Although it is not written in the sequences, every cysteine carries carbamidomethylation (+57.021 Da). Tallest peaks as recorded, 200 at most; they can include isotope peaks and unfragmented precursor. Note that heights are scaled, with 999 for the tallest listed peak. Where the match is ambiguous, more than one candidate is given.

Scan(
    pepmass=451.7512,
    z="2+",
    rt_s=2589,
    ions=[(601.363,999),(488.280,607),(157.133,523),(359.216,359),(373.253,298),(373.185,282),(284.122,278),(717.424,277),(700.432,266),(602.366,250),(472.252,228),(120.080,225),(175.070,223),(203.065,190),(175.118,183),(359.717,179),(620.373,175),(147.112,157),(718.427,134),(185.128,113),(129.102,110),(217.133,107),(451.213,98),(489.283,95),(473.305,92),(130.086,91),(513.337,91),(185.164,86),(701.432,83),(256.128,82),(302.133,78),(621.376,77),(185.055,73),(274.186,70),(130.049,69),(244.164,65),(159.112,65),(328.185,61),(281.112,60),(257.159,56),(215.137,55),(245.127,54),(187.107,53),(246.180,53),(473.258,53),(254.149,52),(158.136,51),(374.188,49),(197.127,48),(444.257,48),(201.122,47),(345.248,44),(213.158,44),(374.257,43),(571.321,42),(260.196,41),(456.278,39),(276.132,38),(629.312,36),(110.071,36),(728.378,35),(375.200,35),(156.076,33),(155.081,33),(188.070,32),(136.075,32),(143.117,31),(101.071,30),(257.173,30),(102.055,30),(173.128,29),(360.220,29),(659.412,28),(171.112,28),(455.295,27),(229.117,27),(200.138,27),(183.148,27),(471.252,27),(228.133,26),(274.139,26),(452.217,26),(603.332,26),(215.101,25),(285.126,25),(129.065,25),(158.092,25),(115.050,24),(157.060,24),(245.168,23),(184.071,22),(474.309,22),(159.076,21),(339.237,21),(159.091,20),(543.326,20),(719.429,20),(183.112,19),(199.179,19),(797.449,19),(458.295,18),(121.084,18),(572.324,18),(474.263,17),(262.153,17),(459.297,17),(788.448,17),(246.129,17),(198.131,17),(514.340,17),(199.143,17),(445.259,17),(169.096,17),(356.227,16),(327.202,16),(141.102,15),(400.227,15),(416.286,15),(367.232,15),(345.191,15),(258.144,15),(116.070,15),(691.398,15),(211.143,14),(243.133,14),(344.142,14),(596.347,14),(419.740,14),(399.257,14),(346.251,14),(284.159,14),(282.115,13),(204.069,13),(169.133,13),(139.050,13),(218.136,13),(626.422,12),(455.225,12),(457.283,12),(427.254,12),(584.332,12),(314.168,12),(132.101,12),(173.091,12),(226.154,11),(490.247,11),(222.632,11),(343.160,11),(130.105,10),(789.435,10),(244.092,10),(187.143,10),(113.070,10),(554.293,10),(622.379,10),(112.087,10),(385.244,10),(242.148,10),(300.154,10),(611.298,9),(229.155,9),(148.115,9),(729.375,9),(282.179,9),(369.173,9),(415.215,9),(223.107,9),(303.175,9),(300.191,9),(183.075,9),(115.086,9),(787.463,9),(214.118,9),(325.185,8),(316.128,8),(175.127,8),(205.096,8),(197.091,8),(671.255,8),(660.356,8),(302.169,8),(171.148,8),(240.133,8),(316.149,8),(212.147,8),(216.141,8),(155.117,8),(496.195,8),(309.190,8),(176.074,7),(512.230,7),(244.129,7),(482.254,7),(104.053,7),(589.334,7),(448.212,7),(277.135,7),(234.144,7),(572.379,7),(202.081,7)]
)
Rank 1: DSVLDVVR
Match confidence: firm, 99%
Error: +1.1 ppm
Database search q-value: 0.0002
Annotated peaks: Imm-R-NH3 = 112.087, y1-NH3 = 158.092, internal SV-CO = 159.112, internal SV-H2O = 169.096, internal VV-CO = 171.148, a2 = 175.070, y1 = 175.118, a2 M+1 = 176.074, b2-H2O = 185.055, internal VL-CO = 185.164, internal SV = 187.107, internal VV = 199.143, internal LD-CO = 201.122, b2 = 203.065, b2 M+1 = 204.069, internal VL = 213.158, internal DV = 215.101, internal LD = 229.117, y2-NH3 = 257.159, a3 = 274.139, y2 = 274.186, internal SVL-H2O = 282.179, b3-H2O = 284.122, b3-H2O M+1 = 285.126, internal SVL = 300.191, b3 = 302.133, internal DVV = 314.168, internal VLD = 328.185, y3-NH3 = 356.227, y3 = 373.253, y3 M+1 = 374.257, b4 = 415.215, internal VLDV = 427.254, y4-NH3 = 471.252, y4 = 488.280, y4 M+1 = 489.283, b5-H2O = 512.230, y5-NH3 = 584.332, y5 = 601.363, y5 M+1 = 602.366, b6-H2O = 611.298, b6 = 629.312, y6 = 700.432, y6 M+1 = 701.432, b7 = 728.378, y7 = 787.463

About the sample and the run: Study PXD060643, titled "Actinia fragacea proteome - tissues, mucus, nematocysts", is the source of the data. The sample was obtained from Actinia fragacea. Conditions of this sample: extract: SDT buffer protein extract, trypsin digest. Enzyme used for proteolysis: trypsin. Recorded on Q Exactive HF.